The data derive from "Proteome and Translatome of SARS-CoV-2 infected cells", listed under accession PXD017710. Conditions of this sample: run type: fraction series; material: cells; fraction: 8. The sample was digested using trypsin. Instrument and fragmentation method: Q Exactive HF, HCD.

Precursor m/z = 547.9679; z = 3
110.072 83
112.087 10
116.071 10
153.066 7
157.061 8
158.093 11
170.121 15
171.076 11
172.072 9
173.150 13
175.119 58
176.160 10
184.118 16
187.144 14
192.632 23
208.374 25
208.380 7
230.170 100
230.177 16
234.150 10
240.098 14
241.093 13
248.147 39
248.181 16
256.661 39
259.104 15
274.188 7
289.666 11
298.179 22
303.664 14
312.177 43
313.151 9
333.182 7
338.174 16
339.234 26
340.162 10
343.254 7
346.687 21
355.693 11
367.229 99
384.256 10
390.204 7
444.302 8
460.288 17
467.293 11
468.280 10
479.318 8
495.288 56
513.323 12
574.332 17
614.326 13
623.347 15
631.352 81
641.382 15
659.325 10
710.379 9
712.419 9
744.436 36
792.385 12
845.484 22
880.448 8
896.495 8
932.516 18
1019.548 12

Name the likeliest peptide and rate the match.
[+229.1629]-HQQSSTLGNSVVR (confident)

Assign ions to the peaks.
110.072,imm. H
112.087,imm. R-NH3
158.093,y1-NH3
172.072,GN internal
175.119,y1
184.118,b1 2+
230.170,intact tag
241.093,GNS-H2O internal
248.147,b2 2+
259.104,GNS internal
274.188,y2
303.664,b3-NH3 2+
312.177,b3 2+
339.234,a1
346.687,b4-H2O 2+
355.693,b4 2+
367.229,b1
390.204,b5-H2O 2+
460.288,y4
467.293,a2
495.288,b2
574.332,y5
614.326,y6-NH3
623.347,b3
631.352,y6
710.379,b4
744.436,y7
845.484,y8
880.448,b6-H2O
932.516,y9
1019.548,y10